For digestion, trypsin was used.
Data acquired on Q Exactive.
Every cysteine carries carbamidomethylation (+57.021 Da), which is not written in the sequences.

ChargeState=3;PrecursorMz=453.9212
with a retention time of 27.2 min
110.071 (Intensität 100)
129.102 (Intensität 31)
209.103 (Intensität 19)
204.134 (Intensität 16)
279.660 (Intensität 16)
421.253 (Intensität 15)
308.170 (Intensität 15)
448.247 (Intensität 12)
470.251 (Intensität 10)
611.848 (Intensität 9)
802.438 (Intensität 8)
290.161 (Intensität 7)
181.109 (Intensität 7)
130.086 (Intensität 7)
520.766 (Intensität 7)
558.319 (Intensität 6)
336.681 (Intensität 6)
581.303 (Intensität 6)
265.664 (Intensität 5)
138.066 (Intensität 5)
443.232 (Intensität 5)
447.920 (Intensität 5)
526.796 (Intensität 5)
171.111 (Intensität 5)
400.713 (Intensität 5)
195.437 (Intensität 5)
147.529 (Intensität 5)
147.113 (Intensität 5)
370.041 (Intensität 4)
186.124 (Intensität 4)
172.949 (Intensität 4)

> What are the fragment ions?
147.11: y1 +K, 204.13: y2 +G, 802.44: y7, 470.25: y8++ +H, 526.80: y9++ +L, 611.85: y11++ +AV, 209.10: b2 +HA, 308.17: b3 +V, 421.25: b4 +L, 558.32: b5 +H, 279.66: b5++, 336.68: b6++ +N, 400.71: b7++ +Q, 129.10: y1-H2O, 130.09: y1-NH3, 186.12: y2-H2O, 290.16: b3-H2O, 520.77: b9-NH3++, 181.11: a2, 447.92: precursor-H2O+++, 448.25: precursor-NH3+++, 171.11: int. AV, 110.07: immonium H

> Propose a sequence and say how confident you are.
- HAVLHNQEKVGK [firm]

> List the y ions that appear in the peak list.
y1, y2, y7, y8, y9 and y11.

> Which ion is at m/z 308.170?
The peak at m/z 308.170 comes from b3, that is, the first 3 residues (HAV), charge 1+.

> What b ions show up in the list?
b2, b3, b4, b5, b6 and b7.